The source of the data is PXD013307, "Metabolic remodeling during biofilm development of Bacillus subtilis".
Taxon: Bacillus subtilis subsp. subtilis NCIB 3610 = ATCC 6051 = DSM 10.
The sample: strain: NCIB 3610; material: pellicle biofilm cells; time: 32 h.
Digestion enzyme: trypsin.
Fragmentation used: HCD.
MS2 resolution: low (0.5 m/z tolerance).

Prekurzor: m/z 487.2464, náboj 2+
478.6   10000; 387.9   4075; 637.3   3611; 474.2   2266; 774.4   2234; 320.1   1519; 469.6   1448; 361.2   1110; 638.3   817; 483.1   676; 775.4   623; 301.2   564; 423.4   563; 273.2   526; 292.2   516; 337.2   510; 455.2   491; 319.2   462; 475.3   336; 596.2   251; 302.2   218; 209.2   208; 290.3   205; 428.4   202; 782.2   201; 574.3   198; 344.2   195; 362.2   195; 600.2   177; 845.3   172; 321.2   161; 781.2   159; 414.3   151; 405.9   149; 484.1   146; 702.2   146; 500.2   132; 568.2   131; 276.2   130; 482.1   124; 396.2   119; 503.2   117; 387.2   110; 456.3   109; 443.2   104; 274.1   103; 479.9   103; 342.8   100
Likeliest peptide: QAHYIADR - secure
Molecular formula: C42H64N14O13 | Calculated monoisotopic mass: 972.4777 Da | Error: +0.5 ppm | Share of listed intensity explained: 81% | Species: Bacillus subtilis | Precursor neutral mass: 972.478 Da
Identified fragments:
  273.2 y(2)-NH3
  290.3 y(2)
  320.1 b(3)-NH3
  337.2 b(3)
  361.2 y(3)
  362.2 y(3) isotope
  387.9 y(6)++
  423.4 y(7)++
  474.2 y(4)
  475.3 y(4) isotope
  478.6 precursor-H2O++
  483.1 b(4)-NH3
  484.1 b(4)-NH3 isotope
  596.2 b(5)-NH3
  637.3 y(5)
  638.3 y(5) isotope
  774.4 y(6)
  775.4 y(6) isotope
  782.2 b(7)-NH3